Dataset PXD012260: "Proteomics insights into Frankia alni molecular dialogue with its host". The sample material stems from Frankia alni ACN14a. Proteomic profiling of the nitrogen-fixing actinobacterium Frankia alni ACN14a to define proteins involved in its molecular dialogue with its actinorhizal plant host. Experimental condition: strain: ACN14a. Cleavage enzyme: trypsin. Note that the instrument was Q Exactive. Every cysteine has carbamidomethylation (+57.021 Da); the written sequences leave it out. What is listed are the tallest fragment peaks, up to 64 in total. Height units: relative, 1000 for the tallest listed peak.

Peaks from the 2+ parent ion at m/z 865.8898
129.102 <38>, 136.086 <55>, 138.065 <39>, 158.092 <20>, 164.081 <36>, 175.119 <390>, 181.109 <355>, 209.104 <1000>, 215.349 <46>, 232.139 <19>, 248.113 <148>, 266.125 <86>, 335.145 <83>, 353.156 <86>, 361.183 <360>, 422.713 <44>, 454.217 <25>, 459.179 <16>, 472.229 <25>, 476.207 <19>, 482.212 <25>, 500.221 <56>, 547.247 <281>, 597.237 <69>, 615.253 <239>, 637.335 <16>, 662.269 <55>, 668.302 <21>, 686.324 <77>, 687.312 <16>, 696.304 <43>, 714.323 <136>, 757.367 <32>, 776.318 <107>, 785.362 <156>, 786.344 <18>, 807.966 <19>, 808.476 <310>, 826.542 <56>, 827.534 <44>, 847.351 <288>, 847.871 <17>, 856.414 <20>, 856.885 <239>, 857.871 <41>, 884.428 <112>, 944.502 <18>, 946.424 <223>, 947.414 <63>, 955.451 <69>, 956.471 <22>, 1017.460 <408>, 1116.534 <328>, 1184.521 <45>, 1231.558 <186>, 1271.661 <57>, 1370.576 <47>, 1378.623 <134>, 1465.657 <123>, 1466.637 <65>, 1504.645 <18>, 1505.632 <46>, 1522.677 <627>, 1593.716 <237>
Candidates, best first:
  HAGSFDVAVANDADADR [99%]
Modified residues: none | Theoretical neutral mass: 1729.7656 Da | Species: Frankia alni | Observed mass: 1729.765 Da | Residues the ladder does not order: A15-D16
Annotation: 175.12 is y(1), 361.18 is y(3), 476.21 is y(4), 547.25 is y(5), 662.27 is y(6), 776.32 is y(7), 847.35 is y(8), 946.42 is y(9), 1017.46 is y(10), 1116.53 is y(11), 1231.56 is y(12), 1378.62 is y(13), 1465.66 is y(14), 1522.68 is y(15), 1593.72 is y(16), 209.10 is b(2), 266.13 is b(3), 353.16 is b(4), 500.22 is b(5), 615.25 is b(6), 714.32 is b(7), 785.36 is b(8), 884.43 is b(9), 158.09 is y(1)-17, 459.18 is y(4)-17, 248.11 is b(3)-18, 335.15 is b(4)-18, 482.21 is b(5)-18, 597.24 is b(6)-18, 696.30 is b(7)-18, 181.11 is a(2), 472.23 is a(5), 686.32 is a(7), 757.37 is a(8), 856.89 is precursor-18^2